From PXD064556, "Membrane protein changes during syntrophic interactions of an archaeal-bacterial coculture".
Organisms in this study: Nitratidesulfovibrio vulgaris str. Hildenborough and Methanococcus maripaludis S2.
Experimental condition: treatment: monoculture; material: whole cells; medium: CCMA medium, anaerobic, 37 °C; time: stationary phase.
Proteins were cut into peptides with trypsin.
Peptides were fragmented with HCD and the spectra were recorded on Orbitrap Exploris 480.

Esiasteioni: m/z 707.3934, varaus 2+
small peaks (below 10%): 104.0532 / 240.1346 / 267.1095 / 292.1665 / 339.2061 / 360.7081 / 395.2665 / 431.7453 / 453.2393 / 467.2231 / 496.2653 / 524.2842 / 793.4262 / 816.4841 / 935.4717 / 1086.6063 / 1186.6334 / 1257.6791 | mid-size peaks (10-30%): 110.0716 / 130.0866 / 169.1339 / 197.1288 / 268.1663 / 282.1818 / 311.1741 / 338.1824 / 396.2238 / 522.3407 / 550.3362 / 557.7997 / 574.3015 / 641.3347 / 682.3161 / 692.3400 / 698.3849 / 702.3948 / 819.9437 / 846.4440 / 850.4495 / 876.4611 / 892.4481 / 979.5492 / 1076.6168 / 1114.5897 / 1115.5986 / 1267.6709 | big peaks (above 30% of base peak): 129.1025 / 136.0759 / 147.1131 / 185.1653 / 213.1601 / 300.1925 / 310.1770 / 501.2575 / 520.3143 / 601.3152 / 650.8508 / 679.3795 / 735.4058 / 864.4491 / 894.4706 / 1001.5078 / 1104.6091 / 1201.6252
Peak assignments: 147.11 (y1); 310.18 (y2); 520.31 (y4); 735.41 (y7); 864.45 (y8); 1001.51 (y9); 501.26 (y9^2); 1114.59 (y10); 557.80 (y10^2); 1201.63 (y11); 601.32 (y11^2); 650.85 (y12^2); 213.16 (b2); 300.19 (b3); 550.34 (b5); 679.38 (b6); 793.43 (b8); 894.47 (b9); 496.27 (b10^2); 1104.61 (b11); 1267.67 (b12); 129.10 (y1-H2O); 130.09 (y1-NH3); 292.17 (y2-H2O); 846.44 (y8-H2O); 282.18 (b3-H2O); 395.27 (b4-H2O); 876.46 (b9-H2O); 1086.61 (b11-H2O); 185.17 (a2); 522.34 (a5); 1076.62 (a11); 698.38 (prec-H2O^2); 267.11 (int(HE)); 338.18 (int(SLH)); 467.22 (int(SLHE)); 110.07 (Imm-H); 136.08 (Imm-Y)
Leading candidate: IVSLHEGGTPLYK
Estimated confidence: high, 99%
Other candidates: none
Modifications: none | Chemical formula: C65H104N16O19 | Error: +4.2 ppm | Share of listed intensity explained: 82% | Cleavages seen: 11 of 12 | Source protein: Threonine synthase (thrC, Q6M0Y3) | Position in protein: 67-79 | Organism: Methanococcus maripaludis | Neutral mass: 1412.772 Da | Residues the ladder does not order: none